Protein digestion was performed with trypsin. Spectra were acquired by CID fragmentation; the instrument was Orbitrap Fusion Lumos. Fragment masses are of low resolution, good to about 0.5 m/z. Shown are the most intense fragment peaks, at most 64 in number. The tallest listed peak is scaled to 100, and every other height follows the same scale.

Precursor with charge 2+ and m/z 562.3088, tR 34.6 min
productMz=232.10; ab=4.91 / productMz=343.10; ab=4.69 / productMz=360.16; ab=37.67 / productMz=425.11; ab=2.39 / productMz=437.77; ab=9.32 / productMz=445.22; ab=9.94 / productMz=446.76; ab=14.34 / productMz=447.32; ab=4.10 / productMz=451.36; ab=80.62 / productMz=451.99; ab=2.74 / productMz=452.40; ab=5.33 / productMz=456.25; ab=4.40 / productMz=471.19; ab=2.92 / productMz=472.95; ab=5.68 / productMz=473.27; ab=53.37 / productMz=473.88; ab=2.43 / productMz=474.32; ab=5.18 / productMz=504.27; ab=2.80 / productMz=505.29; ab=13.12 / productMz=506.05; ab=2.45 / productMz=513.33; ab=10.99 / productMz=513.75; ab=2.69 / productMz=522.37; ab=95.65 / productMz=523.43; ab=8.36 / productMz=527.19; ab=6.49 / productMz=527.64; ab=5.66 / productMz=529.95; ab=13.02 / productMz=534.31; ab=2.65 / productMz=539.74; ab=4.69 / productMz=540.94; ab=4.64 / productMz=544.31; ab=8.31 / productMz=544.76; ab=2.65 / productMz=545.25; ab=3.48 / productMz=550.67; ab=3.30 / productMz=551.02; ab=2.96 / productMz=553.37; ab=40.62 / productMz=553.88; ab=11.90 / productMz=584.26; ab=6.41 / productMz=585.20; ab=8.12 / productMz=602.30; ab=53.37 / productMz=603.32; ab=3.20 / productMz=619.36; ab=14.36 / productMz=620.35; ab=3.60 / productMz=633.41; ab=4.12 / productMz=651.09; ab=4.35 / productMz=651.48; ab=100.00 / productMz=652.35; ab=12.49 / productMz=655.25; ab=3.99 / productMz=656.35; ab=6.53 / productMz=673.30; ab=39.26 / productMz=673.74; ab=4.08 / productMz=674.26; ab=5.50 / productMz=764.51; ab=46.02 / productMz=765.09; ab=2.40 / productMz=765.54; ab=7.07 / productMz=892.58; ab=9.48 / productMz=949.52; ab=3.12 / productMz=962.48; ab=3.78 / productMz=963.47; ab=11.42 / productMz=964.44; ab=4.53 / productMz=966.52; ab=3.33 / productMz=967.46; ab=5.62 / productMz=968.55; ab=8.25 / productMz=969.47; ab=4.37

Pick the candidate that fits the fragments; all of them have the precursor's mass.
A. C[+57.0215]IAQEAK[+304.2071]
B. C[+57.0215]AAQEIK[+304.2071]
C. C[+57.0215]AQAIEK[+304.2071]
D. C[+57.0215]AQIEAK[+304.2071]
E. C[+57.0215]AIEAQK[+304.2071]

D: C[+57.0215]AQIEAK[+304.2071].

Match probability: 99%
Fragment ions: 651.48: y3 | 522.37: y2 | 451.36: y1 | 473.27: b4 | 602.30: b5 | 764.51: y4 | 553.37: parent-H2O^2 | 673.30: b6 | 360.16: b3 | 446.76: y5^2 | 505.29: y2-NH3 | 652.35: y3 isotope | 963.47: y6 | 445.22: a4 | 892.58: y5 | 437.77: y5-H2O^2 | 523.43: y2 isotope | 585.20: b5-NH3 | 656.35: b6-NH3 | 584.26: b5-H2O | 232.10: b2 | 343.10: b3-NH3 | 964.44: y6 isotope | 456.25: b4-NH3 | 633.41: y3-H2O | 655.25: b6-H2O | 603.32: b5 isotope